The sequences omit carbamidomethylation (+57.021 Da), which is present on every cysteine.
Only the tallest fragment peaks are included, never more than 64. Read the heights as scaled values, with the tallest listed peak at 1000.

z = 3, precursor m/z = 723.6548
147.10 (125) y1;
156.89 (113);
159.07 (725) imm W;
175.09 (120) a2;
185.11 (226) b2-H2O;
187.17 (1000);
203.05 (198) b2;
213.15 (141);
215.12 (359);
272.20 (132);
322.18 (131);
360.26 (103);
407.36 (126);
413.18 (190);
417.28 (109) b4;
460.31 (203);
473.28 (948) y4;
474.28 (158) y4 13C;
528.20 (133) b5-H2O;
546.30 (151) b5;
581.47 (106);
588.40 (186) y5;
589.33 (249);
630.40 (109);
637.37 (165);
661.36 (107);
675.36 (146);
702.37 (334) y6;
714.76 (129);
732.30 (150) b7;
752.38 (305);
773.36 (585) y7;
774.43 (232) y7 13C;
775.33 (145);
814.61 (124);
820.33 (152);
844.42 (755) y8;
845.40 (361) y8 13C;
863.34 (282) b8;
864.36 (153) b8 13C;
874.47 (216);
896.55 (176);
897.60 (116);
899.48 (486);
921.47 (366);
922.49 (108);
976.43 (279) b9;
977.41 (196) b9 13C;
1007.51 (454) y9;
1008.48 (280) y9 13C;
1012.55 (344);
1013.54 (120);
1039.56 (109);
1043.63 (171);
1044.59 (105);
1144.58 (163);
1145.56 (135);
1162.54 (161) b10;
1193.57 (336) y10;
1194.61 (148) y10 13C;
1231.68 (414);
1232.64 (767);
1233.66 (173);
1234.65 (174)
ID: SDVDEADMIWYAANDPQTK [0.99]
PTMs: none
Formula: C93H137N23O35S
Theoretical neutral mass: 2167.9368 Da
Matched intensity: 48%
Bonds covered: 13 of 18
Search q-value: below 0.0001
From protein: 3-hydroxypropionate--CoA ligase [ADP-forming] (Nmar_1309, A9A2G6)
Protein positions: 437-455
Organism: Nitrosopumilus maritimus
Order taken from the database: S1-D2, V3-D4, A6-D7, P16-T18

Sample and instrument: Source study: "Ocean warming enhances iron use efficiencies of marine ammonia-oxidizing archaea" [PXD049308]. Sample source (organism): Nitrosopumilus maritimus SCM1. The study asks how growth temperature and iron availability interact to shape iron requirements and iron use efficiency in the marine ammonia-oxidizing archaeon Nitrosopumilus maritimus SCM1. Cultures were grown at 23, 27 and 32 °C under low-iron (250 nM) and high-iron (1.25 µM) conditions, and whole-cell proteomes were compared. Recorded for this sample: strain: SCM1; material: whole cells; medium: trace metal clean medium with 1 mM ammonia. Digestion was done with trypsin. Instrument = Orbitrap Fusion. Expect fragment mass errors of up to 0.5 m/z.